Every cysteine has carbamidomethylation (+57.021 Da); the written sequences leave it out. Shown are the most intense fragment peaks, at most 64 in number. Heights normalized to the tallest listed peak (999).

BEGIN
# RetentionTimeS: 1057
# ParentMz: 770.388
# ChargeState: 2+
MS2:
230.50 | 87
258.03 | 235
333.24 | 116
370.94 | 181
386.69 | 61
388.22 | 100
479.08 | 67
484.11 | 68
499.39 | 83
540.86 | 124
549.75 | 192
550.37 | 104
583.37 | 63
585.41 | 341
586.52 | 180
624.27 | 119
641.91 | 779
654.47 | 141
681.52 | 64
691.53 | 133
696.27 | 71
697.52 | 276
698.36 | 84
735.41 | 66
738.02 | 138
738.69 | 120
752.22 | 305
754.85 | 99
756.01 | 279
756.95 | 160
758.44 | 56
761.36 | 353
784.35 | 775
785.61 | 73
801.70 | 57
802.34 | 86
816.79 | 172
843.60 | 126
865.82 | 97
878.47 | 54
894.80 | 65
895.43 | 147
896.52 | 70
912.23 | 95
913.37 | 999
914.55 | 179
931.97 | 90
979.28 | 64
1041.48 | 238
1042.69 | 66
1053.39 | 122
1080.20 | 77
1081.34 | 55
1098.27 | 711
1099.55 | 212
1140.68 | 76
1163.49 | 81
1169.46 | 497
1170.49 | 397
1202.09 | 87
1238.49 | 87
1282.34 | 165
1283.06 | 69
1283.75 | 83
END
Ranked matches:
#1 AWIAGKESGGSYSAR: 0.99
Modified residues: none
Formula: C67H102N20O22
Share of listed intensity explained: 57%
Measured neutral mass: 1538.761 Da
Stretches of unproven order: A1-W2, S11-Y12, S13-R15
Labelled peaks: 258.03 b2; 333.24 y3; 370.94 b3; 499.39 b5; 540.86 y11-H2O^2+; 549.75 y11^2+; 583.37 y5; 585.41 y12^2+; 641.91 y13^2+; 761.36 precursor-H2O^2+; 784.35 y8; 843.60 b8; 913.37 y9; 914.55 y9 isotope; 1041.48 y10; 1098.27 y11; 1169.46 y12; 1170.49 y12 isotope; 1282.34 y13

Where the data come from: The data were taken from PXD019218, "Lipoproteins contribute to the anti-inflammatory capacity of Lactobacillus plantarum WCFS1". The analysed material came from Lactiplantibacillus plantarum WCFS1. Lactobacillus plantarum WCFS1 wild type and its lgt (prolipoprotein diacylglyceryl transferase) deletion mutant were compared by proteomics of culture supernatant proteins. The aim was to see how loss of lipoprotein acylation changes the secreted proteins, including release of lipoproteins. Culture supernatant proteins TCA-precipitated, SDS-PAGE, five gel slices per sample, in-gel trypsin digestion, C18 cleanup, nanoLC (EASY-nLC) on LTQ Orbitrap XL, label-free quantitation. Recorded for this sample: strain: WCFS1; material: culture supernatant proteins; medium: chemically defined medium; extract: TCA precipitation, SDS-PAGE gel slices; genotype: wild type; fraction: gel slice 2. Digestion of the proteins employed trypsin. Fragmentation = CID. Low-resolution MS/MS; allow 0.5 m/z on fragment masses.